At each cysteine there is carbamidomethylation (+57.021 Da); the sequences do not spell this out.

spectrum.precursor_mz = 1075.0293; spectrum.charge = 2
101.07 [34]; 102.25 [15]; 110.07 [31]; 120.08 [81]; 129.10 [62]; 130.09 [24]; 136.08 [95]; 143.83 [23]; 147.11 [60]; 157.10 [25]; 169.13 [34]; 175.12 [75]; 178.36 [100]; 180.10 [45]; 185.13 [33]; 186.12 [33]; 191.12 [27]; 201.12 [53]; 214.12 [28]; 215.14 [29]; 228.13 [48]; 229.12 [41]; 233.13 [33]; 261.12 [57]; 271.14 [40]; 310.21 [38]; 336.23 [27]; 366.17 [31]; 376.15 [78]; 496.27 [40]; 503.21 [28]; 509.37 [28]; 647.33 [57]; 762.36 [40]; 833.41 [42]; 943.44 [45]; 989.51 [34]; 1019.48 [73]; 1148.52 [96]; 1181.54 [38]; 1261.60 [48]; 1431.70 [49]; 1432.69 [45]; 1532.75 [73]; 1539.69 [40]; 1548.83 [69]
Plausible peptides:
#1 LM[Oxidation]DLQTGLIEWADETEIR - confident
Modified residues: oxidation on M2
From protein: Penicillin-binding protein activator LpoB (VC_1894, Q9KQV4)
Location: 169-186
Taxon: Vibrio cholerae
Neutral mass: 2148.044 Da
Residues whose order the peaks leave open: L1-M2, L4-Q5, G7-L8, E14-I17
Annotated peaks: 101.07 [imm. Q] | 175.12 [y1] | 233.13 [a2] | 261.12 [b2] | 376.15 [b3] | 647.33 [y5] | 762.36 [y6] | 833.41 [y7] | 1019.48 [y8] | 1148.52 [y9] | 1261.60 [y10] | 1431.70 [y12] | 1532.75 [y13]

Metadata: The material is from Vibrio cholerae O1 biovar El Tor str. N16961. Conditions of this sample: strain: N16961; material: membrane fraction; fraction: gel band 10. Enzyme used for proteolysis: trypsin. The spectra were recorded on Orbitrap Fusion Lumos.